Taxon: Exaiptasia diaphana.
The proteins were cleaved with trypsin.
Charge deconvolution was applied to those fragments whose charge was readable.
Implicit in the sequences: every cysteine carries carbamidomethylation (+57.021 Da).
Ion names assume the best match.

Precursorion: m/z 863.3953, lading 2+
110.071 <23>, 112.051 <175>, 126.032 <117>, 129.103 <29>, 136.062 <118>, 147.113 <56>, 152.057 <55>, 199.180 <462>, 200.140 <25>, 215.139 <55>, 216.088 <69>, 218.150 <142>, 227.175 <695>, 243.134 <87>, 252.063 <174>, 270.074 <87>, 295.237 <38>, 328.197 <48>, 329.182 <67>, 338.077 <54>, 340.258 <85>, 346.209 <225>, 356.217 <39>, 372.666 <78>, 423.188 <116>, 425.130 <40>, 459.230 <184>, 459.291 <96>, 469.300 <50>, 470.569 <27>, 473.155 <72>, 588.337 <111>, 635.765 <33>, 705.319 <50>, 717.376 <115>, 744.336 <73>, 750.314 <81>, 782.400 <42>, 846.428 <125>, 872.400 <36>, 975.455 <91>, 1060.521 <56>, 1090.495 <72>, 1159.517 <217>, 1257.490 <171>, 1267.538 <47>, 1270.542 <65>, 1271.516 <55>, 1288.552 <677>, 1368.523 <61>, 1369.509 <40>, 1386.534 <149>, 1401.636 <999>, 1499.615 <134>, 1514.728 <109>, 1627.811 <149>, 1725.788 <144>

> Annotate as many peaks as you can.
y1 +K (147.113), y2 +A (218.150), y3 +Q (346.209), y4 +I (459.291), y5 +E (588.337), y6 +E (717.376), y7 +E (846.428), y8 +E (975.455), y9 +D (1090.495), y10 +S(+79.97) (1257.490), y11 +E (1386.534), y12 +I (1499.615), y12++ (750.314), b2 +IL (227.175), b3 +I (340.258), b4 +E (469.300), y1-H2O (129.103), y2-H2O (200.140), y3-H2O (328.197), y3-NH3 (329.182), y10-H3PO4 (1159.517), y11-H3PO4 (1288.552), y11-H2O (1368.523), y11-NH3 (1369.509), y12-H3PO4 (1401.636), y13-H3PO4 (1514.728), b7-H3PO4 (782.400), a2 (199.180), p (1725.788), internal IE-CO (215.139), internal IE (243.134), internal LIE (356.217)

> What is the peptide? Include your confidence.
ILIES(+79.97)DEEEEIQAK
P(correct): 99%

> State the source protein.
Kinesin motor domain-containing protein (A0A913Y0F5), residues 1255 to 1268 (other genes whose proteins hold it: 2).

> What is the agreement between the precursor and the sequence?
Theoretical m/z 863.3951; mass error +0.2 ppm.